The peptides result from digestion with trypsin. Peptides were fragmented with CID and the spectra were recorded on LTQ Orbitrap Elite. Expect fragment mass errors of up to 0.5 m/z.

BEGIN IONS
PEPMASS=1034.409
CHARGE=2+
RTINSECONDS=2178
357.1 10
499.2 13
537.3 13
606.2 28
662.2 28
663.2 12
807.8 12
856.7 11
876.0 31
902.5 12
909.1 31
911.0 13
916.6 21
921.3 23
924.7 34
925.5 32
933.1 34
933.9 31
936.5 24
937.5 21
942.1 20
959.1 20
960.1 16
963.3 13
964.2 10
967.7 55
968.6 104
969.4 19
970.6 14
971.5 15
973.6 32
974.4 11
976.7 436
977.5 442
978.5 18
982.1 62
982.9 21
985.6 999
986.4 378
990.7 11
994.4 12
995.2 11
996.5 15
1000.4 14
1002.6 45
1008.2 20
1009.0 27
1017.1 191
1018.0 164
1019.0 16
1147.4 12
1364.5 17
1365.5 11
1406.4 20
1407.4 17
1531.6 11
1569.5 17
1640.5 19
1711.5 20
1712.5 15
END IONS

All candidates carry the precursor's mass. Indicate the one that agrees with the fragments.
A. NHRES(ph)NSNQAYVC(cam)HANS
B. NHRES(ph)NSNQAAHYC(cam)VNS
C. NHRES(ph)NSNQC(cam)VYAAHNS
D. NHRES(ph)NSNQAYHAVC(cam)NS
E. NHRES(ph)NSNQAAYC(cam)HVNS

NHRES(ph)NSNQC(cam)VYAAHNS (C). Series b and y, matched ions: 11 for A, 10 for B, 18 for C, 10 for D and 10 for E.

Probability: 85%
Close rivals: NHRESNS(ph)NQC(cam)VYAAHNS | 10%
What each peak is (best match):
| m/z | ion |
|---|---|
| 606.2 | b5-H3PO4 |
| 662.2 | y6 |
| 663.2 | y6 isotope |
| 876.0 | b15-H3PO4²⁺ |
| 909.1 | y15²⁺ |
| 933.1 | b16-H3PO4²⁺ |
| 968.6 | y16-H2O²⁺ |
| 977.5 | y16²⁺ |
| 982.1 | b16²⁺ |
| 985.6 | precursor-H3PO4²⁺ |
| 1406.4 | b11 |
| 1407.4 | b11 isotope |
| 1711.5 | b14 |
| 1712.5 | b14 isotope |